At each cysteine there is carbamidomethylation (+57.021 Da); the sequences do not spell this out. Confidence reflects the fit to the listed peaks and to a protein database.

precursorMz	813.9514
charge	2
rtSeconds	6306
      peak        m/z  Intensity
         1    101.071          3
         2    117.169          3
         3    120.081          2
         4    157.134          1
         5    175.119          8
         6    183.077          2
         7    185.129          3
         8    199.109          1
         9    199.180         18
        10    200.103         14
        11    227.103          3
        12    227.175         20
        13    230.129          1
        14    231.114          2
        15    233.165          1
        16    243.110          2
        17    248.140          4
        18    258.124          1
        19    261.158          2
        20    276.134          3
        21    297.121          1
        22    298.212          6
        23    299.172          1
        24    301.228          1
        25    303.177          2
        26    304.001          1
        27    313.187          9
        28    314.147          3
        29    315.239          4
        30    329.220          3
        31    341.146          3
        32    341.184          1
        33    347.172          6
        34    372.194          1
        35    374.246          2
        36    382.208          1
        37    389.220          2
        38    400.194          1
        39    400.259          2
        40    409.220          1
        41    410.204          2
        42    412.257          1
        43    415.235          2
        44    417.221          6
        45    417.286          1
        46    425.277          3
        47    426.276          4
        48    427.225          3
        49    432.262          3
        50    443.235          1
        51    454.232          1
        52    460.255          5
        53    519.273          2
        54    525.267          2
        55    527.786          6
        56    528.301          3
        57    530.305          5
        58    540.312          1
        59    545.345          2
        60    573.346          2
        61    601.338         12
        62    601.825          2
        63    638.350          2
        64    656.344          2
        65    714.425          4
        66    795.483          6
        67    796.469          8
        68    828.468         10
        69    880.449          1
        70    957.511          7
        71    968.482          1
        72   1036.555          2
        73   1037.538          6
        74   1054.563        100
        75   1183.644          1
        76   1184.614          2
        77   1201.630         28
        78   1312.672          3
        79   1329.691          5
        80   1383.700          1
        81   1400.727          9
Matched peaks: y9 = 1054.56 | y10 = 1201.63 | b2 = 227.18 | a2 = 199.18 | AQ internal = 200.10 | y5 = 601.34 | y7 = 828.47 | LAQ internal = 313.19 | y12 = 1400.73 | y1 = 175.12 | y8 = 957.51 | b3 = 298.21 | y3 = 417.22 | AQF internal = 347.17 | y9-NH3 = 1037.54 | y9++ = 527.79 | y4 = 530.31 | y11 = 1329.69 | LAQF internal = 460.26 | y6 = 714.43 | b4 = 426.28 | QF-CO internal = 248.14 | PEN internal = 341.15 | immonium Q = 101.07 | y11-NH3 = 1312.67 | QF internal = 276.13 | LA internal = 185.13 | PE internal = 227.10 | y2 = 303.18 | PENLAL internal = 638.35 | NQ internal = 243.11 | PENLA internal = 525.27 | immonium F = 120.08 | y9-NH3++ = 519.27 | y11-H2O++ = 656.34 | y9-H2O = 1036.56 | y10-NH3 = 1184.61 | PE-CO internal = 199.11 | PENL internal = 454.23 | NLAL internal = 412.26 | NLA internal = 299.17 | y3-NH3 = 400.19 | y12-NH3 = 1383.70 | LA-CO internal = 157.13
Candidates, best first:
  ILAQFPENLALNQR, probability 99%
Calculated mass: 1625.8889 Da; Explained intensity: 81%; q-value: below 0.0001; Measured neutral mass: 1625.888 Da

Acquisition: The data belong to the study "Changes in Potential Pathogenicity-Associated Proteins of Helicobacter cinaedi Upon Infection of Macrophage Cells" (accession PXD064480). The origin of the sample is Helicobacter cinaedi CCUG 18818 = ATCC BAA-847. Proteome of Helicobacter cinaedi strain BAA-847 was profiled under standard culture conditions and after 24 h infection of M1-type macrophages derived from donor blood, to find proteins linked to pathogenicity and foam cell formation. Sample details: strain: ATCC BAA-847. Proteolytic enzyme: trypsin. Instrument | Q Exactive HF.